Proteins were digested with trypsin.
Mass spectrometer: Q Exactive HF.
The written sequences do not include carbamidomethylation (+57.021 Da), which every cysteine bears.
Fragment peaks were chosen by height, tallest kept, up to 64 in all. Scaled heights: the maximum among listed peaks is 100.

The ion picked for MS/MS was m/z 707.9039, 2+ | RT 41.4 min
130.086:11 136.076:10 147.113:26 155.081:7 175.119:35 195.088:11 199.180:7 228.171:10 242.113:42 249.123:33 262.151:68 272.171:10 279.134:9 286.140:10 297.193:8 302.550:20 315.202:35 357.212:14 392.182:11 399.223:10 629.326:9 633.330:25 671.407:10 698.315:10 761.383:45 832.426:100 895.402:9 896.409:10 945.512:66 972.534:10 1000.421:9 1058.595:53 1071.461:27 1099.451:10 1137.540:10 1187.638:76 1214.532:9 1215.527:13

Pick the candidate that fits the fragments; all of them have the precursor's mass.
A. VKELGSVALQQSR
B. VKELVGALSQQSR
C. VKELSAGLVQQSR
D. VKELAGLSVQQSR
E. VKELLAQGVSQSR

(E)
Matched b and y ions per candidate: 7 for A, 7 for B, 7 for C, 7 for D and 10 for E.

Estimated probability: 0.99
Peak assignments: [(175.119, "y_1"), (262.151, "y_2"), (633.330, "y_6"), (761.383, "y_7"), (832.426, "y_8"), (945.512, "y_9"), (1058.595, "y_10"), (1187.638, "y_11"), (228.171, "b_2"), (357.212, "b_3")]